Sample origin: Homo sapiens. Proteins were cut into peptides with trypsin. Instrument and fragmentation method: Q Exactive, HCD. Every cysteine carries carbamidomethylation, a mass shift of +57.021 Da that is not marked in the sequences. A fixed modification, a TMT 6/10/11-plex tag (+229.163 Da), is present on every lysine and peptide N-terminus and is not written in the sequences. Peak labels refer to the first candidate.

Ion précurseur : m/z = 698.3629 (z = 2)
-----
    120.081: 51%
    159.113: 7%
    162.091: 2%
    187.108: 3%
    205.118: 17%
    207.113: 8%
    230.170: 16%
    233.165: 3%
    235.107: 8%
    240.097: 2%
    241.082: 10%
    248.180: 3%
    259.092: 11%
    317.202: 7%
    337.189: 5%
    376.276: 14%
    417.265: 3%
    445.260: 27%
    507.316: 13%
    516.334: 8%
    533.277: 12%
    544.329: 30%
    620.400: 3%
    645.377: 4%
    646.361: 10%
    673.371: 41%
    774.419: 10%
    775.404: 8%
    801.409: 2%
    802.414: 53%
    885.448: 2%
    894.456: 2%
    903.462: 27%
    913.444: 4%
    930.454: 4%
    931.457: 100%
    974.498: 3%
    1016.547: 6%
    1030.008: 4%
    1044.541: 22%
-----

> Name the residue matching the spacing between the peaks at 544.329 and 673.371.
The spacing comes out at 129.042. That corresponds to glutamate (E), residue mass 129.043.

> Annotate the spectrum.
y2 (205.118) | b1 (317.202) | b2 (445.260) | b3 (544.329) | b4 (673.371) | b5 (802.414) | b6 (931.457) | b7 (1044.541) | y2-H2O (187.108) | b6-H2O (913.444) | a2 (417.265) | a3 (516.334) | a4 (645.377) | a5 (774.419) | a6 (903.462) | a7 (1016.547) | FS-CO internal (207.113) | FS internal (235.107) | EE-H2O internal (241.082) | EE internal (259.092) | Imm-F (120.081) | intact tag (230.170)

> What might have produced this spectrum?
1) SQVEEELFSV, near certain, 99%